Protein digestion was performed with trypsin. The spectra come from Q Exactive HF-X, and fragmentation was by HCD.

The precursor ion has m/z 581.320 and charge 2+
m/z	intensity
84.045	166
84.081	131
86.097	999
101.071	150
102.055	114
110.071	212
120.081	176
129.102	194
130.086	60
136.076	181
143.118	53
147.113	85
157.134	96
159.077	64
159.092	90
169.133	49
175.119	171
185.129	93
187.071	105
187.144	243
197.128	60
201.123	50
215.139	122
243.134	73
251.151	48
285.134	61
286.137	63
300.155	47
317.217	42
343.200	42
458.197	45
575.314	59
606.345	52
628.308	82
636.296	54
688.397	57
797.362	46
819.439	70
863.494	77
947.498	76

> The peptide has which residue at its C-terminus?
R (arginine).

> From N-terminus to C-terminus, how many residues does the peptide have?
10 residues long.

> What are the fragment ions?
- imm. E-H2O, 84.045
- imm. L/I, 86.097
- imm. Q, 101.071
- imm. E, 102.055
- y1, 175.119
- a2, 187.144
- b2-H2O, 197.128
- b2, 215.139
- internal EAV, 300.155
- b3, 343.200
- y5, 575.314
- y6, 688.397
- y7, 819.439
- y8, 947.498

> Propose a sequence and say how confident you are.
TIQMLTEAVR (high)

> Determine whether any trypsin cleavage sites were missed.
None were missed.

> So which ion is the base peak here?
Peak at m/z 86.097, assigned imm. L/I: the immonium ion of leucine or isoleucine.